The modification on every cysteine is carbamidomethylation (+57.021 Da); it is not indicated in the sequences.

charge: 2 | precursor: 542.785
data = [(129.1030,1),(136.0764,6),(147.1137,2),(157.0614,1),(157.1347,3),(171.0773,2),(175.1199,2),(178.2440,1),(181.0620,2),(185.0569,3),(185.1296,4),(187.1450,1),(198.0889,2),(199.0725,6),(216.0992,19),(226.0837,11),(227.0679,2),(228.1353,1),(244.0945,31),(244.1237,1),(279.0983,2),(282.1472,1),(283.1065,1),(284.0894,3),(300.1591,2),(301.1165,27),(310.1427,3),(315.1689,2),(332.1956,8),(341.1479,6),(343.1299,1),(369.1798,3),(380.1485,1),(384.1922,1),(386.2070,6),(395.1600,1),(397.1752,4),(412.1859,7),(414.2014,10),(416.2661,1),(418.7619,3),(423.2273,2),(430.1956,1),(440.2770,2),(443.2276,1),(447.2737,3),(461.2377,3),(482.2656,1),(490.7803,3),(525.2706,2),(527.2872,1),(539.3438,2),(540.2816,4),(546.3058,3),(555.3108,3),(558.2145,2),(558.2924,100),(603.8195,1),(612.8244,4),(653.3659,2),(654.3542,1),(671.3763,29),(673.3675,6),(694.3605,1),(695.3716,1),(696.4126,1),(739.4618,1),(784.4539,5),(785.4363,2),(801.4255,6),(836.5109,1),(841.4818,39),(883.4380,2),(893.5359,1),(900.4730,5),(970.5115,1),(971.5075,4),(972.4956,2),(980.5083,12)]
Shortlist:
- NEGLIPENAK - 0.99
Modified residues: none
Bond coverage: 7 of 9
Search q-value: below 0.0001
Taxon: Caenorhabditis elegans
Measured neutral mass: 1083.555 Da
Residues whose order the peaks leave open: N1-E2, N8-A9
Interpreted peaks: y1-H2O = 129.1030, y1 = 147.1137, a2 = 216.0992, b2-H2O = 226.0837, b2-NH3 = 227.0679, b2 = 244.0945, EGL-H2O internal = 282.1472, b3-H2O = 283.1065, b3-NH3 = 284.0894, EGL internal = 300.1591, b3 = 301.1165, y3-NH3 = 315.1689, y3 = 332.1956, PEN internal = 341.1479, a4 = 386.2070, b4-NH3 = 397.1752, PENA internal = 412.1859, b4 = 414.2014, y4-H2O = 443.2276, y4 = 461.2377, b5 = 527.2872, y5-H2O = 540.2816, y5 = 558.2924, y6-H2O = 653.3659, y6-NH3 = 654.3542, y6 = 671.3763, y7 = 784.4539, y8 = 841.4818

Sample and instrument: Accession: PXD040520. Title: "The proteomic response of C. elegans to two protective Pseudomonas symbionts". The sample originates from Caenorhabditis elegans. Sample details: material: whole body; genotype: wild type; treatment: Pseudomonas lurida MYb11; time: 12 h post L4 (young adult); medium: peptone-free medium plates. The protein sample was treated with trypsin for digestion. Which instrument and fragmentation? Orbitrap Fusion Lumos and HCD.